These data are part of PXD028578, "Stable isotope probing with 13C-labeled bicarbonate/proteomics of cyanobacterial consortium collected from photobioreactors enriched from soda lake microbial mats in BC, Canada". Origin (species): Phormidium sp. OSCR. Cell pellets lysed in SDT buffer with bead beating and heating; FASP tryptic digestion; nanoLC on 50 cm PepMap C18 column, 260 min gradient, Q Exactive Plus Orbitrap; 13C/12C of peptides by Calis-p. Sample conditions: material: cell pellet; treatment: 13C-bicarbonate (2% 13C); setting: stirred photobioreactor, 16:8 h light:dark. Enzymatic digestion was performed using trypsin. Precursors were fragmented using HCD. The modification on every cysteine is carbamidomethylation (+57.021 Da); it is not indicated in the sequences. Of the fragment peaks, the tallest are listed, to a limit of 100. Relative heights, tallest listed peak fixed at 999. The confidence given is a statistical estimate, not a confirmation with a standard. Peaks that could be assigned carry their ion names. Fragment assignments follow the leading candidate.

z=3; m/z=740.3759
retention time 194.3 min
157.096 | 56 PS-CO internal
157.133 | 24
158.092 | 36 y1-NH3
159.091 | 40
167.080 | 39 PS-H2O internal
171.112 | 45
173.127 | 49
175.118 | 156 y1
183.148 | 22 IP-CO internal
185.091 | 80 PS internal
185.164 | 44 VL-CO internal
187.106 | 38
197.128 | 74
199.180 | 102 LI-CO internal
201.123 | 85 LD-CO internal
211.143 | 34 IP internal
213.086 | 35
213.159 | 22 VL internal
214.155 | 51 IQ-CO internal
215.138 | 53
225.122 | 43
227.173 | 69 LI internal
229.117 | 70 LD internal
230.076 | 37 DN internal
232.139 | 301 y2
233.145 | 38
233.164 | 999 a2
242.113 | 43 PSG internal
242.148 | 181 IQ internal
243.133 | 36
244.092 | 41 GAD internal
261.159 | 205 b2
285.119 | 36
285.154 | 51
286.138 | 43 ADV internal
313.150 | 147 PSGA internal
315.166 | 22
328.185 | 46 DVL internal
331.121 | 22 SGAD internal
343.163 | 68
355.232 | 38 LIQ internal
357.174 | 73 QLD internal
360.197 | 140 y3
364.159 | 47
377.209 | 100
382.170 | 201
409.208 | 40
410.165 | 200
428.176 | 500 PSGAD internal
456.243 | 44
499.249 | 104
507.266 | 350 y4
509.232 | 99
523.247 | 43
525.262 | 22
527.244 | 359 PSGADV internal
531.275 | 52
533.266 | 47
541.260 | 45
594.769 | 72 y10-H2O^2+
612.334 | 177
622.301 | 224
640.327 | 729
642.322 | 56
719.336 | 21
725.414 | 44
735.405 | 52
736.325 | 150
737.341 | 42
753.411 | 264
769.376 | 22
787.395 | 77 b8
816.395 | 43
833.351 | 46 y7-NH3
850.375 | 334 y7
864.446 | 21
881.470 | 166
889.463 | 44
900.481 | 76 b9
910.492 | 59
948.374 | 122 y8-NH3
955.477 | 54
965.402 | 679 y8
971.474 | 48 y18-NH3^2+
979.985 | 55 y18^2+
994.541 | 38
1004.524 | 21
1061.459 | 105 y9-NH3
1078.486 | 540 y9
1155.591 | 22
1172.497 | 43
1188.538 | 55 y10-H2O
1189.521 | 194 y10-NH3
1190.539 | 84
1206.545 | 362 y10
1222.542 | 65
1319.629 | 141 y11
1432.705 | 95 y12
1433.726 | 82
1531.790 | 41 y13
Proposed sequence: FIPSGADVLIQLDNNDFQGR, probability 99%
Modified residues: none; Theoretical neutral mass: 2218.1018 Da; Explained intensity: 64%; Bonds covered: 12 of 19; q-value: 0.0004